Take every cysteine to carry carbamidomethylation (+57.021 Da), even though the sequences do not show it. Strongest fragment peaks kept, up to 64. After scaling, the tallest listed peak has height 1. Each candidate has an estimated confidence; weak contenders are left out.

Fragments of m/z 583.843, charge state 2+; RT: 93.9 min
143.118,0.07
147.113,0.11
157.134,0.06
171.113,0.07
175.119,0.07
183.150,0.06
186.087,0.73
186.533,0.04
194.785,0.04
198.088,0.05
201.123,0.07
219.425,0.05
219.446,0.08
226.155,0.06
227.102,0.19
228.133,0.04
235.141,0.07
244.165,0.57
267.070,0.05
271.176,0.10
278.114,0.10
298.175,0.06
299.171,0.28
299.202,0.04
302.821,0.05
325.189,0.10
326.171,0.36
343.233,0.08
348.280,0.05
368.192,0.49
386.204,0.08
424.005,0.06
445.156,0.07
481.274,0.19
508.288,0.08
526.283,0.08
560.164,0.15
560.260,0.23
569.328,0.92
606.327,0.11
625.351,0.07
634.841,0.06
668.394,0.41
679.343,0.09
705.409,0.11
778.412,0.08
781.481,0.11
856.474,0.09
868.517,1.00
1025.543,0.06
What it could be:
#1 [+43.0058]-AAISLVPEVPK (near certain)
Modified residues: carbamylation on the N-terminus
Chemical formula: C53H91N13O16
Monoisotopic mass: 1165.6707 Da
Share of listed intensity explained: 70%
Order not shown by the fragments: A1-A2, P7-E8
Identified fragments: [(147.11, "y1"), (186.09, "b2"), (201.12, "int IS"), (226.16, "y2-H2O"), (227.10, "int PE"), (244.17, "y2"), (271.18, "a3"), (299.17, "b3"), (326.17, "int VPE"), (343.23, "y3"), (368.19, "b4-H2O"), (386.20, "b4"), (481.27, "b5-H2O"), (569.33, "y5"), (668.39, "y6"), (781.48, "y7"), (868.52, "y8")]

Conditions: The origin of the sample is Homo sapiens. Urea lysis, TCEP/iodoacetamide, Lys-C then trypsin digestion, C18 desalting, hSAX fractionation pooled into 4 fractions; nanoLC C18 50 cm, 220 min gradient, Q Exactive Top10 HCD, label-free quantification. Experimental condition: strain: NB4; material: cells; medium: RPMI-1640; method: label-free nanoLC-MS/MS, Q Exactive, Top10 HCD. Digest: trypsin. Fragment ions were generated by HCD.